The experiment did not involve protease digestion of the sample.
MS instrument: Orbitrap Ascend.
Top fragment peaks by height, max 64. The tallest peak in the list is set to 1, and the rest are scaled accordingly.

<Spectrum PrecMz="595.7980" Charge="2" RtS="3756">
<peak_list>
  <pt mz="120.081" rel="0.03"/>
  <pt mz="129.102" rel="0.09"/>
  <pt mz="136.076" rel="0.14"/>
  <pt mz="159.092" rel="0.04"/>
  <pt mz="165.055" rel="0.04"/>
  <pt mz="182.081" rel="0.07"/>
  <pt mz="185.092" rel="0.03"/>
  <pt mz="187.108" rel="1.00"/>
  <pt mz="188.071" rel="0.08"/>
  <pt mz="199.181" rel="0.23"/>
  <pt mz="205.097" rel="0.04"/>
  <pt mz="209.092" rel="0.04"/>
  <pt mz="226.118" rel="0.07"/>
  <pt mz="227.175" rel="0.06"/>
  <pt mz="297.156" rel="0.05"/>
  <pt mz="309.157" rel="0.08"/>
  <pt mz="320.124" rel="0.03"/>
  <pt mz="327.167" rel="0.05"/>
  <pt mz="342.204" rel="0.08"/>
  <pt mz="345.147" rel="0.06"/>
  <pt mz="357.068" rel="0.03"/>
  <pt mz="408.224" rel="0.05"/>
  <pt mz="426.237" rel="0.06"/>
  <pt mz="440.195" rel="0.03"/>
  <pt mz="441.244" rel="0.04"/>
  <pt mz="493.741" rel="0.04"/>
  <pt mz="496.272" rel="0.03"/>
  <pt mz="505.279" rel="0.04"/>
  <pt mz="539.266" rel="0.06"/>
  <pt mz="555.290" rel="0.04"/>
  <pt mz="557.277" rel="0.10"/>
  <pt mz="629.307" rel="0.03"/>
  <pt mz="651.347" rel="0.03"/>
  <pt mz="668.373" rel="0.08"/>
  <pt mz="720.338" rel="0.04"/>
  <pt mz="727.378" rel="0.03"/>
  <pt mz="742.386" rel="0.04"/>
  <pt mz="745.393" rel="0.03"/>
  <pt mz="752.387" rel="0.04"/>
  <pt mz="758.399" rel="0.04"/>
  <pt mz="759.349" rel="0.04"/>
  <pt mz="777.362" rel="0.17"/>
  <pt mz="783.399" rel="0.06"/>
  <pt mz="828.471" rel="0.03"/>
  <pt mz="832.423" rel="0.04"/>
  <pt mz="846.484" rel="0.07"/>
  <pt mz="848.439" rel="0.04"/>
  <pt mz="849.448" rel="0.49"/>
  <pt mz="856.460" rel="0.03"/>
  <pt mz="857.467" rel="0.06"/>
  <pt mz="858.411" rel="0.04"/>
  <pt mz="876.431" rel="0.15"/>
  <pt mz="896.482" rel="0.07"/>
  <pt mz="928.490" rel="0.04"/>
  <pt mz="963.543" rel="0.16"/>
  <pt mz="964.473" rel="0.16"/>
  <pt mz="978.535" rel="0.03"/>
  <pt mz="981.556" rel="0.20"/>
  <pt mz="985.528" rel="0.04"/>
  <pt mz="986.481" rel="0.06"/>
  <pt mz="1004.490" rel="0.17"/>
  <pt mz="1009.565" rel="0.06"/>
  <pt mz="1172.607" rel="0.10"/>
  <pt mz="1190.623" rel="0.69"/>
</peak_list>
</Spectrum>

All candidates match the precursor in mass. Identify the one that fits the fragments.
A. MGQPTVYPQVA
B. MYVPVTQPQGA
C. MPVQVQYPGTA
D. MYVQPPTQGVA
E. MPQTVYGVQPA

Answer: E (MPQTVYGVQPA). The matched b and y ions number 1 for A, 1 for B, 1 for C, 1 for D and 6 for E.

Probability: 0.99
Fragment assignments: 187.108 y2+, 557.277 b5+, 720.338 b6+, 777.362 b7+, 876.431 b8+, 1004.490 b9+, 297.156 y3-H2O+, 440.195 b4-H2O+, 539.266 b5-H2O+, 759.349 b7-H2O+, 986.481 b9-H2O+, 848.439 a8+, 309.157 int PQT-H2O, 327.167 int PQT, 426.237 int PQTV, 136.076 immonium Y
Another precursor seems to contribute: LLDPSQKNLY/2 at m/z 595.83, with 182.081 y1+, 227.175 b2+, 342.204 b3+, 849.448 y7+, 896.482 b8+, 964.473 y8+, 1009.565 b9+